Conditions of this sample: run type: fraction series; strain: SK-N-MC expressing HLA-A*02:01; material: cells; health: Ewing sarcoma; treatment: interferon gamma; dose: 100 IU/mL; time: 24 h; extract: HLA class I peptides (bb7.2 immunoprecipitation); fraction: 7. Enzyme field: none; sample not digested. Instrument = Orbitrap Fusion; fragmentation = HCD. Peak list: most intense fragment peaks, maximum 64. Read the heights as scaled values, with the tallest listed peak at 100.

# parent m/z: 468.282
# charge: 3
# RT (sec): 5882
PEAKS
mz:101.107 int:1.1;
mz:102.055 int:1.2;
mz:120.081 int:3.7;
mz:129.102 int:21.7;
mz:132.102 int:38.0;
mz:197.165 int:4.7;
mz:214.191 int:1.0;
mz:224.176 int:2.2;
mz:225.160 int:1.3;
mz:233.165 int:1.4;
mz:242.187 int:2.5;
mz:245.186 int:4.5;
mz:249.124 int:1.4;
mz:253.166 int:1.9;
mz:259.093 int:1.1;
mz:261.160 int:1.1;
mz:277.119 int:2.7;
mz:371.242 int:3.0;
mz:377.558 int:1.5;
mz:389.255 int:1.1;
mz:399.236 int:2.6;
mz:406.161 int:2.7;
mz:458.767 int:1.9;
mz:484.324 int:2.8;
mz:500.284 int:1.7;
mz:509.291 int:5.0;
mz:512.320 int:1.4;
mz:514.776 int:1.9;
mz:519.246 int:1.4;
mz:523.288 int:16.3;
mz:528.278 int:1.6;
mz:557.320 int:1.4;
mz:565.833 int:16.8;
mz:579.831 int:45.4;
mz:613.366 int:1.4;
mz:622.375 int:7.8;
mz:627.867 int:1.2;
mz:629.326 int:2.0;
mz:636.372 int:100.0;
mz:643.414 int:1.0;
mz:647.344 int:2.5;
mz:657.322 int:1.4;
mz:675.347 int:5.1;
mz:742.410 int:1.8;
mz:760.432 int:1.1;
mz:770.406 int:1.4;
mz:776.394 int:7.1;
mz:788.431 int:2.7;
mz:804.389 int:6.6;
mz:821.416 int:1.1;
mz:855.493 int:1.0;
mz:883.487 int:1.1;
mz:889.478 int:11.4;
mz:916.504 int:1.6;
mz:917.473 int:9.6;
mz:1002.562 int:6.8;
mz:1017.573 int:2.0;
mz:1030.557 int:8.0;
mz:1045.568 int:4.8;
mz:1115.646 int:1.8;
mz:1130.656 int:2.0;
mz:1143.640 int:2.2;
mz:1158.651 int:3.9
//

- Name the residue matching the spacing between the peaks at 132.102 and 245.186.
  The step is 113.084; leucine or isoleucine (L/I) has residue mass 113.084 and matches it.

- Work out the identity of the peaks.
  a1 = 101.107, E immonium = 102.055, F immonium = 120.081, y1 = 132.102, a2 = 214.191, b2-H2O = 224.176, b2-NH3 = 225.160, internal LF-CO = 233.165, b2 = 242.187, y2 = 245.186, internal FE-CO = 249.124, internal EE = 259.093, internal LF = 261.160, internal FE = 277.119, b3-H2O = 371.242, b3 = 389.255, internal EIR = 399.236, internal FEE = 406.161, b7^2 = 458.767, b4-H2O = 500.284, internal IREI = 512.320, b8-NH3^2 = 514.776, internal LFEE = 519.246, b8^2 = 523.288, internal EEIR = 528.278, b9^2 = 579.831, b5-H2O = 629.326, b10^2 = 636.372, y5 = 643.414, b5 = 647.344, b6-H2O = 742.410, b6 = 760.432, a8 = 1017.573, b8 = 1045.568, a9 = 1130.656, y9-H2O = 1143.640, b9 = 1158.651

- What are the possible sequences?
  KLFEEIREILL [near certain, 99%]

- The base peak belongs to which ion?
  Ion: b10^2. m/z: 636.372. Corresponds to the first 10 residues (KLFEEIREIL), charge 2+.

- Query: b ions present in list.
  b2, b3, b5, b6, b7, b8, b9 and b10.

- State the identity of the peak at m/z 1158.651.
  The signal at m/z 1158.651 corresponds to b9, namely the first 9 residues (KLFEEIREI), charge 1+.

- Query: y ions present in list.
  y1, y2 and y5.